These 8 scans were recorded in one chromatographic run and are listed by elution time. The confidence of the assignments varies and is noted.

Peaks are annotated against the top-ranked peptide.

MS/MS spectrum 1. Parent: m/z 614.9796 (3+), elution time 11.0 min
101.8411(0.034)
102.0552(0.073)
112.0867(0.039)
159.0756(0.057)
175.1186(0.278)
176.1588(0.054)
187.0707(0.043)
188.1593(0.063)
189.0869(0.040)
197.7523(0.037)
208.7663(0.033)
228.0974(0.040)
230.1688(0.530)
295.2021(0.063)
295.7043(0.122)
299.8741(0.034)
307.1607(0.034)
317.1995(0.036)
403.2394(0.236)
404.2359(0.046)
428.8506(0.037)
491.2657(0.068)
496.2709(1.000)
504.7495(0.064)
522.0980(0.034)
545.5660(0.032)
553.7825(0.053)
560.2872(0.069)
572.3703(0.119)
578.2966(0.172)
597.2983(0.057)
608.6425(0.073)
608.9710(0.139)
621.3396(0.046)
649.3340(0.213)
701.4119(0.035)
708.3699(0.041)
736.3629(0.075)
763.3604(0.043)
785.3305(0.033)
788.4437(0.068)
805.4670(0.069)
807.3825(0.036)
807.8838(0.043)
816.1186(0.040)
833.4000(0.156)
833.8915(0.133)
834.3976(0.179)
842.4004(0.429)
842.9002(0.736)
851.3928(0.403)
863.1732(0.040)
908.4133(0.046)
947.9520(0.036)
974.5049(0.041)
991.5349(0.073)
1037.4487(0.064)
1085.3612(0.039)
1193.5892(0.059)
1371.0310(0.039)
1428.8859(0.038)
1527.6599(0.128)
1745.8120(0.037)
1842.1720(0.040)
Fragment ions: [(175.1186, "y1"), (295.2021, "y3 2+"), (805.4670, "y5"), (403.2394, "y5 2+"), (991.5349, "y7"), (496.2709, "y7 2+"), (553.7825, "y8 2+"), (1193.5892, "y9"), (597.2983, "y9 2+"), (763.3604, "y13 2+"), (317.1995, "b1"), (404.2359, "b2"), (491.2657, "b3"), (578.2966, "b4"), (649.3340, "b5"), (736.3629, "b6"), (851.3928, "b7"), (908.4133, "b8"), (1037.4487, "b9"), (834.3976, "b13 2+"), (572.3703, "y3-NH3"), (701.4119, "y4-NH3"), (788.4437, "y5-NH3"), (974.5049, "y7-NH3"), (560.2872, "b4-H2O"), (621.3396, "a5"), (708.3699, "a6"), (608.6425, "p-H2O 3+"), (608.9710, "p-NH3 3+"), (159.0756, "int. SA"), (187.0707, "int. GE"), (102.0552, "imm(E)"), (112.0867, "imm(R-NH3)"), (230.1688, "whole tag"), (295.7043, "y3 2+ M+1")]
Best candidate: (+229.16)-SSSSASDGESEGK(+229.16)R as its M+1 isotope
Confidence in the match: very high, 99%
Modified residues: a TMT 6/10/11-plex tag on the N-terminus and a TMT 6/10/11-plex tag on K13
Monoisotopic mass: 1840.9168 Da

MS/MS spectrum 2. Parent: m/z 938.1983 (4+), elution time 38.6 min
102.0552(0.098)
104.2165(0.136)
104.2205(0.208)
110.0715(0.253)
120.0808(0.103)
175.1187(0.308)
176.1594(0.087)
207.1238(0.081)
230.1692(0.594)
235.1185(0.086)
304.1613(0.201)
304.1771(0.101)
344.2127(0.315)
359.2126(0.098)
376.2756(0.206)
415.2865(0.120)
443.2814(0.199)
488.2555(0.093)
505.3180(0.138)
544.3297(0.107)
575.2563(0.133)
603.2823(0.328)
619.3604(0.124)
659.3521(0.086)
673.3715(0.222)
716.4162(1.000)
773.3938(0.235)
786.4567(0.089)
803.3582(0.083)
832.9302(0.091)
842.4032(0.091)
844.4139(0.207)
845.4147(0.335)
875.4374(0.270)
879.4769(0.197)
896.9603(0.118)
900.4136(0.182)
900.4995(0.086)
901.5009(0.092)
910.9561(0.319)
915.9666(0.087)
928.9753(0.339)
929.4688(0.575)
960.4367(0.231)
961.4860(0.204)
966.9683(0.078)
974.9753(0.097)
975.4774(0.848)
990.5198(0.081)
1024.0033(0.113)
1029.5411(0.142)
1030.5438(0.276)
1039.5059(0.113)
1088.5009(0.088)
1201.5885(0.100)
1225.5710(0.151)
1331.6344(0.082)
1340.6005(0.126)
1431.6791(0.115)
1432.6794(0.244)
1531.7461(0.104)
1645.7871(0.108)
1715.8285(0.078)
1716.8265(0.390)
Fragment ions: [(376.2756, "y1"), (505.3180, "y2"), (619.3604, "y3"), (716.4162, "y4"), (879.4769, "y5"), (1039.5059, "y6"), (1225.5710, "y8"), (1340.6005, "y9"), (803.3582, "y11 2+"), (900.4136, "y13 2+"), (359.2126, "b1"), (488.2555, "b2"), (603.2823, "b3"), (845.4147, "b5"), (960.4367, "b6"), (659.3521, "b7 2+"), (773.3938, "b9 2+"), (875.4374, "b11 2+"), (910.9561, "b12 2+"), (975.4774, "b13 2+"), (1024.0033, "b14 2+"), (966.9683, "b13-NH3 2+"), (207.1238, "int. PH-CO"), (235.1185, "int. PH"), (575.2563, "int. PPHQN(+0.98)"), (102.0552, "imm(E)"), (110.0715, "imm(H)"), (120.0808, "imm(F)"), (230.1692, "whole tag")]
Best candidate: (+229.16)-EEDLEDK(+229.16)NNFGAEPPHQN(+0.98)GEC(+57.02)YPNEK(+229.16) as its M+1 isotope
Confidence in the match: high, 90%
Modified residues: a TMT 6/10/11-plex tag on the N-terminus, a TMT 6/10/11-plex tag on K7, deamidation on N18, carbamidomethylation on C21 and a TMT 6/10/11-plex tag on K26
Monoisotopic mass: 3747.7567 Da

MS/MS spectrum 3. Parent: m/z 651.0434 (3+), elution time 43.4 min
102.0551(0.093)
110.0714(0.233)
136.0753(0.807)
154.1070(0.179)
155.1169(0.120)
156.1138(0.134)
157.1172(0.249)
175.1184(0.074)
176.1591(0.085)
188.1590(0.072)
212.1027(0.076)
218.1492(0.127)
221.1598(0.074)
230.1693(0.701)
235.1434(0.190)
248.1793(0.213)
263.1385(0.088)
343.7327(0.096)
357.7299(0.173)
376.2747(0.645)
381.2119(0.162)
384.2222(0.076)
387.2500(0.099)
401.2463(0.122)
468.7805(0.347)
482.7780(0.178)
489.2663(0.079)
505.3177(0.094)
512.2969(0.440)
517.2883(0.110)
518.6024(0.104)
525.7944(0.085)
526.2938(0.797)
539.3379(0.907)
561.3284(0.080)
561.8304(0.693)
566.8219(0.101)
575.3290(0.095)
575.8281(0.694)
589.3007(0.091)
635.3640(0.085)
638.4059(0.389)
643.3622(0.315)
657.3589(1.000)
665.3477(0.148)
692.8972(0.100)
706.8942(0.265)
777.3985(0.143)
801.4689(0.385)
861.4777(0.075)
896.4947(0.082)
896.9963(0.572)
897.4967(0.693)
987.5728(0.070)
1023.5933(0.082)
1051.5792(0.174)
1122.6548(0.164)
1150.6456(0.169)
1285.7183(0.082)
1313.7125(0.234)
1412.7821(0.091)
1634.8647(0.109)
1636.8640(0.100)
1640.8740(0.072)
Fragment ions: [(376.2747, "y1"), (539.3379, "y2"), (638.4059, "y3"), (801.4689, "y4"), (401.2463, "y4 2+"), (1150.6456, "b8"), (575.8281, "b8 2+"), (1313.7125, "b9"), (657.3589, "b9 2+"), (1412.7821, "b10"), (706.8942, "b10 2+"), (566.8219, "b8-H2O 2+"), (1122.6548, "a8"), (1285.7183, "a9"), (102.0551, "imm(E)"), (136.0753, "imm(Y)"), (230.1693, "whole tag")]
Best candidate: GRK(+229.16)ESYSIYVYK(+229.16)
Confidence in the match: very low, 30%

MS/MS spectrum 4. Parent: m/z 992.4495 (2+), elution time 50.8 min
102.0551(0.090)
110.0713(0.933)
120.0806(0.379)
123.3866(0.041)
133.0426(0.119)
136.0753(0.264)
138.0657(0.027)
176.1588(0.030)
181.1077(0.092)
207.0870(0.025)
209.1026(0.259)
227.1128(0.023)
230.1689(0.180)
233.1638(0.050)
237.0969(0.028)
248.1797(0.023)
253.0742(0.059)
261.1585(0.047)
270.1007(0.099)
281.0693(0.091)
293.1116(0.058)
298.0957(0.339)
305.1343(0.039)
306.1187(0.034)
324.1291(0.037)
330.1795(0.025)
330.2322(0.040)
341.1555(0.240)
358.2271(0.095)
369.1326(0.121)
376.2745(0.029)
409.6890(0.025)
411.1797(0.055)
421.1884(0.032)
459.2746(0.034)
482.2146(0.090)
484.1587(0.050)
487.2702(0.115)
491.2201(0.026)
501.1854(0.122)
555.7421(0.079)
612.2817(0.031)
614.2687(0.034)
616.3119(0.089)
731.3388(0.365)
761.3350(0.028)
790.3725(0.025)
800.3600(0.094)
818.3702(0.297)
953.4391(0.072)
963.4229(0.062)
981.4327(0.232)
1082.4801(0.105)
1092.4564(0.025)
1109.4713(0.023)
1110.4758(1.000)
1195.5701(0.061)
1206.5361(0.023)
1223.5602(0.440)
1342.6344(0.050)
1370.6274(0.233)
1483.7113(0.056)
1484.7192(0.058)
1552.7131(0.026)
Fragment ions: [(341.1555, "y3"), (501.1854, "y4"), (614.2687, "y5"), (761.3350, "y6"), (358.2271, "b1"), (487.2702, "b2"), (616.3119, "b3"), (731.3388, "b4"), (818.3702, "b5"), (981.4327, "b6"), (1110.4758, "b7"), (1223.5602, "b8"), (1370.6274, "b9"), (1483.7113, "b10"), (324.1291, "y3-NH3"), (484.1587, "y4-NH3"), (800.3600, "b5-H2O"), (963.4229, "b6-H2O"), (1092.4564, "b7-H2O"), (1206.5361, "b8-NH3"), (330.2322, "a1"), (459.2746, "a2"), (790.3725, "a5"), (953.4391, "a6"), (1082.4801, "a7"), (1195.5701, "a8"), (1342.6344, "a9"), (181.1077, "int. HA-CO"), (209.1026, "int. HA"), (233.1638, "int. IF-CO"), (261.1585, "int. IF"), (270.1007, "int. C(+57.02)H-CO"), (293.1116, "int. YE"), (298.0957, "int. C(+57.02)H"), (369.1326, "int. C(+57.02)HA"), (411.1797, "int. IC(+57.02)H"), (421.1884, "int. FIC(+57.02)"), (482.2146, "int. IC(+57.02)HA"), (102.0551, "imm(E)"), (110.0713, "imm(H)"), (120.0806, "imm(F)"), (133.0426, "imm(C(cam))"), (136.0753, "imm(Y)"), (230.1689, "whole tag"), (1484.7192, "b10 M+1")]
Best candidate: (+229.16)-QEEDSYEIFIC(+57.02)HAN
Confidence in the match: very high, 99%
Modified residues: a TMT 6/10/11-plex tag on the N-terminus and carbamidomethylation on C11
Monoisotopic mass: 1982.8883 Da

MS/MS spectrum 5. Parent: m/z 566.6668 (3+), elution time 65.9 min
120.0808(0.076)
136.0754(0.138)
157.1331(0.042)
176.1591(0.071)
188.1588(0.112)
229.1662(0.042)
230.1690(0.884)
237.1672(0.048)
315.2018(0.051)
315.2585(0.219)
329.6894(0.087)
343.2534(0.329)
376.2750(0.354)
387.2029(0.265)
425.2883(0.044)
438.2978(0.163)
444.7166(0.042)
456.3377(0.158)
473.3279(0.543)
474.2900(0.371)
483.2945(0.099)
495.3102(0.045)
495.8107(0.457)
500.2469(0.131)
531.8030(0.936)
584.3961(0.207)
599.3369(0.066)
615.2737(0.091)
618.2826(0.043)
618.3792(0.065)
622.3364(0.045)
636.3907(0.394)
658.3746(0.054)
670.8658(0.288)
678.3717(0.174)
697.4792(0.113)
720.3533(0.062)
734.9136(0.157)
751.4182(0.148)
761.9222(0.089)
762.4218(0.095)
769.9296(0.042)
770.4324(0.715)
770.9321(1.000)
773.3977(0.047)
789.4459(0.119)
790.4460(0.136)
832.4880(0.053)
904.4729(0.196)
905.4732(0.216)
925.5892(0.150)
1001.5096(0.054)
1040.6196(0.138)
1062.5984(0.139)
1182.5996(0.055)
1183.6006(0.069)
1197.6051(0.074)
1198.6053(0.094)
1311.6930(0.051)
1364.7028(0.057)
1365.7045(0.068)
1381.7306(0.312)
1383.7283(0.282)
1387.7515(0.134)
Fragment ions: [(376.2750, "y1"), (473.3279, "y2"), (237.1672, "y2 2+"), (636.3907, "y3"), (773.3977, "y4"), (387.2029, "y4 2+"), (444.7166, "y5 2+"), (1001.5096, "y6"), (678.3717, "y9 2+"), (343.2534, "b1"), (456.3377, "b2"), (584.3961, "b3"), (697.4792, "b4"), (925.5892, "b6"), (1062.5984, "b7"), (618.3792, "y3-H2O"), (315.2585, "a1"), (136.0754, "imm(Y)"), (230.1690, "whole tag")]
Best candidate: (+229.16)-IIQLLDDYPK(+229.16) with a sodium ion in place of a proton (+21.982 Da); the site is not settled
Confidence in the match: high, 90%

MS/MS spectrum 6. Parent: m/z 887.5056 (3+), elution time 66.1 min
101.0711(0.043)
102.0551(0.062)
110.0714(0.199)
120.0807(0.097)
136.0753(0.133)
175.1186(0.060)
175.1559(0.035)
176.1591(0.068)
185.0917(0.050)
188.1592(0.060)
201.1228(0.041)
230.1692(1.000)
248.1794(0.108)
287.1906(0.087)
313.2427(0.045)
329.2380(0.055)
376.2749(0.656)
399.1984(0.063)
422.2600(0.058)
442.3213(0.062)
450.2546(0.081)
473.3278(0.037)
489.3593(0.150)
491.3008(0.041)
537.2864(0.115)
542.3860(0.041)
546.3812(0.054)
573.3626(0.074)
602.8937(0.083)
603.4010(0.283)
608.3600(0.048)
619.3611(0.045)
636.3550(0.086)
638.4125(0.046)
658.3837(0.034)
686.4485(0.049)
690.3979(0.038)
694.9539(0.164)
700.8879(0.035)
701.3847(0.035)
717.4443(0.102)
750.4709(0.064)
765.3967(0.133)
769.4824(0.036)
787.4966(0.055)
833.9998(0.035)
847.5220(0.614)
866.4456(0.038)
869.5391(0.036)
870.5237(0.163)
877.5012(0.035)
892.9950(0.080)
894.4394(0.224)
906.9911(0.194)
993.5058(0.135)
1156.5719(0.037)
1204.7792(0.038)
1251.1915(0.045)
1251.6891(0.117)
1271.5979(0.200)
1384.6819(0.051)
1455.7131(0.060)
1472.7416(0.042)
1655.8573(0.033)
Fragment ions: [(376.2749, "y1"), (489.3593, "y2"), (546.3812, "y3"), (603.4010, "y4"), (750.4709, "y5"), (847.5220, "y6"), (1204.7792, "y7"), (602.8937, "y7 2+"), (638.4125, "y8 2+"), (694.9539, "y9 2+"), (833.9998, "y11 2+"), (287.1906, "b1"), (450.2546, "b2"), (537.2864, "b3"), (636.3550, "b4"), (765.3967, "b5"), (894.4394, "b6"), (993.5058, "b7"), (1156.5719, "b8"), (1271.5979, "b9"), (1384.6819, "b10"), (1455.7131, "b11"), (906.9911, "b12 2+"), (422.2600, "a2"), (608.3600, "a4"), (866.4456, "a6"), (542.3860, "int. LAK(+229.16)"), (102.0551, "imm(E)"), (120.0807, "imm(F)"), (136.0753, "imm(Y)"), (230.1692, "whole tag")]
Best candidate: (+229.16)-GYSVEEVYDLAK(+229.16)PFGGLK(+229.16) as its M+1 isotope
Confidence in the match: very high, 99%
Modified residues: a TMT 6/10/11-plex tag on the N-terminus, a TMT 6/10/11-plex tag on K12 and a TMT 6/10/11-plex tag on K18
Monoisotopic mass: 2658.4877 Da

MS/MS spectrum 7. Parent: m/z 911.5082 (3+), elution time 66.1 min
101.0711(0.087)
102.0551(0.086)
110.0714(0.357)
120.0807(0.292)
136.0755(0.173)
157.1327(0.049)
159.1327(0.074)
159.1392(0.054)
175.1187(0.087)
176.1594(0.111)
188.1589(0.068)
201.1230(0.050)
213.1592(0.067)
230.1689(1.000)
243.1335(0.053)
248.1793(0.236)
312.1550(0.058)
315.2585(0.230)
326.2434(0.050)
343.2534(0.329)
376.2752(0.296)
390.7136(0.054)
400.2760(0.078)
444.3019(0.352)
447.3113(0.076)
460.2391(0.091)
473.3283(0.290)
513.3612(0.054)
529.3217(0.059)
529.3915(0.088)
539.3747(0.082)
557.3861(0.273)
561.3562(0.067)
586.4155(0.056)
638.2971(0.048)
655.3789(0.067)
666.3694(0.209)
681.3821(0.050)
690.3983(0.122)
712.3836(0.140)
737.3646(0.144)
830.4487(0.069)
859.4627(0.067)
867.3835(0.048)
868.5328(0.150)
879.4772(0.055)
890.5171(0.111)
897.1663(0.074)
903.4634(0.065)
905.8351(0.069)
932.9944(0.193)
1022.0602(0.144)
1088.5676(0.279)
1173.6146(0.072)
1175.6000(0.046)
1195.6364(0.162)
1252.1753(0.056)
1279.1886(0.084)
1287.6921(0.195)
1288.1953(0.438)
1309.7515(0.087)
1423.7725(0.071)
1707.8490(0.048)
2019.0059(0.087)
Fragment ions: [(376.2752, "y1"), (447.3113, "y2"), (561.3562, "y3"), (690.3983, "y4"), (1309.7515, "y7"), (655.3789, "y7 2+"), (859.4627, "y11 2+"), (932.9944, "y12 2+"), (1088.5676, "y15 2+"), (1195.6364, "y17 2+"), (343.2534, "b1"), (444.3019, "b2"), (557.3861, "b3"), (868.5328, "b6"), (1423.7725, "b11"), (1022.0602, "b14 2+"), (539.3747, "b3-H2O"), (315.2585, "a1"), (529.3915, "a3"), (905.8351, "p-NH3 3+"), (312.1550, "int. PVD"), (102.0551, "imm(E)"), (120.0807, "imm(F)"), (230.1689, "whole tag")]
Best candidate: (+229.16)-ITLPVDFVTADK(+229.16)FDENAK(+229.16) + a sodium ion in place of a proton (+21.982 Da) (site open)
Confidence in the match: high, 90%

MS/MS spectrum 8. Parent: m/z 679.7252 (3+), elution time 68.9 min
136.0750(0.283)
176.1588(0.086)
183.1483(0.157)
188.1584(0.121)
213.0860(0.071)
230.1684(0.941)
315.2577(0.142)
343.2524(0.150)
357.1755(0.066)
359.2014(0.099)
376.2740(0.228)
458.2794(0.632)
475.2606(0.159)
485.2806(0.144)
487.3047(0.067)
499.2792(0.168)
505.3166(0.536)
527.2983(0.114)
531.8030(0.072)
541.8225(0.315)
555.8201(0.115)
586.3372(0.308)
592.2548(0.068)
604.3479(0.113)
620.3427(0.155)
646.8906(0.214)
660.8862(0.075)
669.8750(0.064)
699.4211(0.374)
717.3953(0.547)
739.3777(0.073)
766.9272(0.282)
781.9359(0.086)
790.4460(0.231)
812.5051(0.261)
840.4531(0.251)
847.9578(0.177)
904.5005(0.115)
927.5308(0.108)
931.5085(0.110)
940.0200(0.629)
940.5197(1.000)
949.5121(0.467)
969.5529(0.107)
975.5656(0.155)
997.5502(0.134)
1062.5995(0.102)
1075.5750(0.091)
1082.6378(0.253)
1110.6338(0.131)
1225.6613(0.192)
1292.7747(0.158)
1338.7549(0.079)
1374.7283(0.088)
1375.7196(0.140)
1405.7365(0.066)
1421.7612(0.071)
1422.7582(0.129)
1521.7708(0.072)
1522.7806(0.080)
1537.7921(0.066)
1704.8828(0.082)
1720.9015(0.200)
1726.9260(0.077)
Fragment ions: no assignments
Best candidate: unidentified

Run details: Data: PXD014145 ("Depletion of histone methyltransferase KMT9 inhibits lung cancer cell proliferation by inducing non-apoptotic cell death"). Origin (species): Homo sapiens. Cells lysed in RapiGest/HEPES, reduced (DTT), alkylated (iodoacetamide), two-step trypsin digestion, iST desalting, TMT-10plex labelling, high-pH reversed-phase fractionation; nanoLC C18 on Q Exactive Plus, DDA top-10. The enzyme used for digestion was trypsin. Spectra were acquired by HCD fragmentation.